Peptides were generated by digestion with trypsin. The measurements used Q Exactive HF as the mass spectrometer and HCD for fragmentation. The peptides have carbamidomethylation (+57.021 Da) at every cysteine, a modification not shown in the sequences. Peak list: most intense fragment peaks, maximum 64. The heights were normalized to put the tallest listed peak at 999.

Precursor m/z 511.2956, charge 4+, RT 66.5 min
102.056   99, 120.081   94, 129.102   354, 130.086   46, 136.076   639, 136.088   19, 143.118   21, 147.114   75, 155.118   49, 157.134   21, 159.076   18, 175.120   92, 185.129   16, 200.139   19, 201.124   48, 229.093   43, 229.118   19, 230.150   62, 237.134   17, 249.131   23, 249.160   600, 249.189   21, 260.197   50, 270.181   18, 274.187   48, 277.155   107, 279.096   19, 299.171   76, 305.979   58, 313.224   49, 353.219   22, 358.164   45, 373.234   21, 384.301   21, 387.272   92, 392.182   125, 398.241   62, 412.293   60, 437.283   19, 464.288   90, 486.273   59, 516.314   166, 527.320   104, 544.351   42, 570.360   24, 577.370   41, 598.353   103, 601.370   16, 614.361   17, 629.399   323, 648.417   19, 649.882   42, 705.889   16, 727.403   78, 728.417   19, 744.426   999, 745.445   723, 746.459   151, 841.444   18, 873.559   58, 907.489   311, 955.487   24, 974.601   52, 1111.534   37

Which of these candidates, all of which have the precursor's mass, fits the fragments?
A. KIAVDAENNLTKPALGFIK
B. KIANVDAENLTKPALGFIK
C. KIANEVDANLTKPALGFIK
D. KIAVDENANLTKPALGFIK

Final answer: A, KIAVDAENNLTKPALGFIK.

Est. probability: 0.99
Fragment matches:
102.056: E immonium
120.081: F immonium
129.102: y1-H2O
130.086: y1-NH3
147.114: y1
260.197: y2
313.224: b3
373.234: y7^2
384.301: a4
412.293: b4
437.283: y8^2
464.288: y4
527.320: b5
544.351: y10^2
570.360: a6
577.370: y5
598.353: b6
601.370: y11^2
648.417: y6
649.882: y12-NH3^2
727.403: b7
841.444: b8
873.559: y8
955.487: b9
974.601: y9
Likely also present: LYDLEIVR, 2+, precursor 510.79. Ions: y1 175.120, y2 274.187, b2 277.155, y3 387.272, b3 392.182, y4 516.314, y5 629.399, y6 744.426, y7 907.489